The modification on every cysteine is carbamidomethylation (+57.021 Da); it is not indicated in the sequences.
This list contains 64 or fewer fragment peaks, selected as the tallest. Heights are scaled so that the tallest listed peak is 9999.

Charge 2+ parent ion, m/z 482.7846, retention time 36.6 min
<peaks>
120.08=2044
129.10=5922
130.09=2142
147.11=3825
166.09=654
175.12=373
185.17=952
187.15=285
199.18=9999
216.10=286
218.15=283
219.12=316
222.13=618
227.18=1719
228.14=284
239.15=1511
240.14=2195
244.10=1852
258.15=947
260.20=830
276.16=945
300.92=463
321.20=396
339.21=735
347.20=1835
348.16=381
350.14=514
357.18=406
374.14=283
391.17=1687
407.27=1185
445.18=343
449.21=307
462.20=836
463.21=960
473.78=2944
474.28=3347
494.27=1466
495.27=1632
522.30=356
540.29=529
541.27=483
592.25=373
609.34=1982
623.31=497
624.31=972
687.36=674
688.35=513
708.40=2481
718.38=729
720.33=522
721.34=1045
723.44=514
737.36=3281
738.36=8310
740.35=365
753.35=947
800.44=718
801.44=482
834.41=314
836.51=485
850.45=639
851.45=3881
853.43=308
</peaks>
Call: QKVSDFLK
P(correct): 0.99
Chemical formula: C44H73N11O13; Monoisotopic mass: 963.5389 Da; Cleavages seen: 6 of 7
Ion assignments:
<peaks>
120.08=2044 F immonium
129.10=5922 y1-H2O
130.09=2142 y1-NH3
147.11=3825 y1
166.09=654 unassigned
175.12=373 unassigned
185.17=952 unassigned
187.15=285 unassigned
199.18=9999 unassigned
216.10=286 unassigned
218.15=283 unassigned
219.12=316 unassigned
222.13=618 unassigned
227.18=1719 unassigned
228.14=284 unassigned
239.15=1511 b2-H2O
240.14=2195 b2-NH3
244.10=1852 unassigned
258.15=947 unassigned
260.20=830 y2
276.16=945 unassigned
300.92=463 unassigned
321.20=396 unassigned
339.21=735 b3-NH3
347.20=1835 unassigned
348.16=381 unassigned
350.14=514 int. SDF
357.18=406 unassigned
374.14=283 unassigned
391.17=1687 unassigned
407.27=1185 y3
445.18=343 unassigned
449.21=307 int. VSDF
462.20=836 unassigned
463.21=960 unassigned
473.78=2944 p-H2O++
474.28=3347 p-NH3++
494.27=1466 unassigned
495.27=1632 unassigned
522.30=356 y4
540.29=529 b5-H2O
541.27=483 b5-NH3
592.25=373 unassigned
609.34=1982 y5
623.31=497 unassigned
624.31=972 unassigned
687.36=674 b6-H2O
688.35=513 b6-NH3
708.40=2481 y6
718.38=729 unassigned
720.33=522 unassigned
721.34=1045 unassigned
723.44=514 unassigned
737.36=3281 unassigned
738.36=8310 unassigned
740.35=365 unassigned
753.35=947 unassigned
800.44=718 b7-H2O
801.44=482 unassigned
834.41=314 unassigned
836.51=485 unassigned
850.45=639 unassigned
851.45=3881 unassigned
853.43=308 unassigned
</peaks>
Another precursor seems to contribute: IINEFAEK (2+, m/z 482.27): b2 227.18, y2 276.16, y3 347.20, y4 494.27, y5 623.31, y6 737.36, y7 850.45

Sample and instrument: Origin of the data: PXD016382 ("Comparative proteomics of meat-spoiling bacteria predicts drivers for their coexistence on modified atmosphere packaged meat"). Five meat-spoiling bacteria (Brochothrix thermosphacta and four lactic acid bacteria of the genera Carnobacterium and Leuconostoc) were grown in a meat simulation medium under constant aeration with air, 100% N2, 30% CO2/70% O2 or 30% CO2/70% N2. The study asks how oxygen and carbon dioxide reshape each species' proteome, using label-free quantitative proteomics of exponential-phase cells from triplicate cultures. Conditions of this sample: material: bacterial cells; medium: meat simulation medium; time: exponential growth phase. Digestion was done with trypsin. MS2 spectra: HCD, acquired on Q Exactive HF-X.